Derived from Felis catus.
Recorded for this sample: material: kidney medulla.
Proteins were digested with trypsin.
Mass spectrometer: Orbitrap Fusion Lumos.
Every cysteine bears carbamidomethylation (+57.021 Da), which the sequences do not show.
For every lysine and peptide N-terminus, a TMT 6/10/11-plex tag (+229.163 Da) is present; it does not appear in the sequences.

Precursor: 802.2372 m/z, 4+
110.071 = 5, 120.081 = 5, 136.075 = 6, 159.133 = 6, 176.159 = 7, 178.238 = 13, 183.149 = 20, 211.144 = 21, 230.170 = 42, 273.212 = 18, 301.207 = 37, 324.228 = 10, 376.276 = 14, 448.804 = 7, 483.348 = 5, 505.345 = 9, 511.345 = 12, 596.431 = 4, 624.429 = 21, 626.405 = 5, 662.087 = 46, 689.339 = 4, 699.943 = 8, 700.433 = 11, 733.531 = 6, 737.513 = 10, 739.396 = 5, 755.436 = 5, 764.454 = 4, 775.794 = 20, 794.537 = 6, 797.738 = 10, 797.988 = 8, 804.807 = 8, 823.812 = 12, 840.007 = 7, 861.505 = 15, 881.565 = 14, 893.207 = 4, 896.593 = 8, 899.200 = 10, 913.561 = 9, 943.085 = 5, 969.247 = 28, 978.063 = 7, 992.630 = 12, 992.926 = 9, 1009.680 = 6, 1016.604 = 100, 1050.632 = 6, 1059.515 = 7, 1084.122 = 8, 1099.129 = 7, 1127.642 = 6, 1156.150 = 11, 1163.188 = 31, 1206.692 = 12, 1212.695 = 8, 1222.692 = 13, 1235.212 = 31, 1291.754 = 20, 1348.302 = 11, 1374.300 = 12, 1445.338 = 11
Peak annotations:
- F immonium, 120.081
- Y immonium, 136.075
- internal PI-28, 183.149
- internal PI, 211.144
- cleaved tag, 230.170
- a(1), 273.212
- b(1), 301.207
- internal PII, 324.228
- y(1), 376.276
- y(3)(2+), 448.804
- a(3), 483.348
- y(4)(2+), 505.345
- b(3), 511.345
- a(4), 596.431
- b(4), 624.429
- y(6)(2+), 626.405
- y(10)(3+), 662.087
- y(7)(2+), 699.943
- y(11)(3+), 700.433
- y(2), 733.531
- b(5), 737.513
- y(8)(2+), 764.454
- y(13)(3+), 775.794
- b(6), 794.537
- prec-18(4+), 797.738
- prec-17(4+), 797.988
- y(14)(3+), 804.807
- y(15)(3+), 823.812
- b(12)(2+), 840.007
- y(16)(3+), 861.505
- b(7), 881.565
- y(3), 896.593
- y(17)(3+), 899.200
- y(9)(2+), 943.085
- y(19)(3+), 969.247
- b(14)(2+), 978.063
- y(10)(2+), 992.630
- y(4), 1009.680
- b(16)(2+), 1099.129
- y(13)(2+), 1163.188
- y(14)(2+), 1206.692
- b(10), 1222.692
- y(15)(2+), 1235.212
- y(16)(2+), 1291.754
- y(17)(2+), 1348.302
Candidates, best first:
  APIILGSPEDVKEFLEIYKK - near certain
Calculated mass: 3204.9185 Da
Bond coverage: 16 of 19
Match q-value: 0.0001
Protein's organism: Felis catus